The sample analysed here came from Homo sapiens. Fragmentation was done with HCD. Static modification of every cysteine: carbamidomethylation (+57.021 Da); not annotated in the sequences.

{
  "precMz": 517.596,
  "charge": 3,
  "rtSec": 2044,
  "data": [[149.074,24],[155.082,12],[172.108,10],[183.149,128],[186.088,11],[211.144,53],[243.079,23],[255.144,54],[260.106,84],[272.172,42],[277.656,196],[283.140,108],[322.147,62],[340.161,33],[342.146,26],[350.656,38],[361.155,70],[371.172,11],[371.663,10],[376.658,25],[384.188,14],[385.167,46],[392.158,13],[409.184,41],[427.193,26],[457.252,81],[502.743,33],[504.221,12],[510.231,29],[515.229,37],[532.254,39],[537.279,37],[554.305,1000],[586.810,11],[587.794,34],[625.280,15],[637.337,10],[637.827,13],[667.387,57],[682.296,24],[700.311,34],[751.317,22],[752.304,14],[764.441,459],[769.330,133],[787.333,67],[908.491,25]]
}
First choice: MQTPGQGSPLPGQPR [firm]
Chemical formula: C65H107N21O21S
Theoretical neutral mass: 1549.7671 Da
Explained intensity: 85%
Source protein: CHD1 helical C-terminal domain containing protein 1 (CHCT1, Q86WR6)
Taxon: Homo sapiens
Observed mass: 1549.766 Da
Order not shown by the fragments: M1-Q2, P4-G5, G12-Q13, P14-R15
Peak assignments: [(155.082, "int PG"), (183.149, "int PL-CO"), (186.088, "int GQ"), (211.144, "int PL"), (243.079, "b2-NH3"), (255.144, "y2-NH3"), (260.106, "b2"), (272.172, "y2"), (277.656, "y5^2"), (283.140, "int PGQ"), (340.161, "int PGQG"), (361.155, "b3"), (384.188, "int QTPG"), (427.193, "int PGQGS"), (457.252, "y4"), (515.229, "b5"), (537.279, "y5-NH3"), (554.305, "y5"), (586.810, "y12-H2O^2"), (625.280, "b6-H2O"), (637.337, "y13-H2O^2"), (637.827, "y13-NH3^2"), (667.387, "y6"), (682.296, "b7-H2O"), (700.311, "b7"), (764.441, "y7"), (769.330, "b8-H2O"), (787.333, "b8"), (908.491, "y9")]